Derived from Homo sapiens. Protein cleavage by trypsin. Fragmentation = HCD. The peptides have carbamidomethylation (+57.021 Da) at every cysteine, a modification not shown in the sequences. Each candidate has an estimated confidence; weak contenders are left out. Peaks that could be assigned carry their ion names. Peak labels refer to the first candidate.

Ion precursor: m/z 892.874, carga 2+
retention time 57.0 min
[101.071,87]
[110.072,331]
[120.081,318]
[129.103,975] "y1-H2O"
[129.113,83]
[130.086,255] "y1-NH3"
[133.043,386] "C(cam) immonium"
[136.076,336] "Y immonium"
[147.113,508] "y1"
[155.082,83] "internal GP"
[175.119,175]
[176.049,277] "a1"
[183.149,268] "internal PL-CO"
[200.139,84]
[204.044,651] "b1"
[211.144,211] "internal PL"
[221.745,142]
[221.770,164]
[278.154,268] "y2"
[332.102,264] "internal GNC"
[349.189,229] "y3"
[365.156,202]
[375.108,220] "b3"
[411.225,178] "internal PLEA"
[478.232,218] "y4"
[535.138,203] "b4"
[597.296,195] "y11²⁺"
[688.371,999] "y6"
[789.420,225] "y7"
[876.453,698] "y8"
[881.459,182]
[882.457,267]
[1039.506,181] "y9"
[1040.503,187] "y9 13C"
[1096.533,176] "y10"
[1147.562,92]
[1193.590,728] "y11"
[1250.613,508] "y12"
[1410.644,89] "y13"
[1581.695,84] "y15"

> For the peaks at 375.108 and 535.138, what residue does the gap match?
The match is cysteine (C) with carbamidomethylation: gap 160.030, residue mass 160.031.

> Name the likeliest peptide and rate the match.
- [+43.0058]-CGNCGPGYSTPLEAMK (confidence 99%)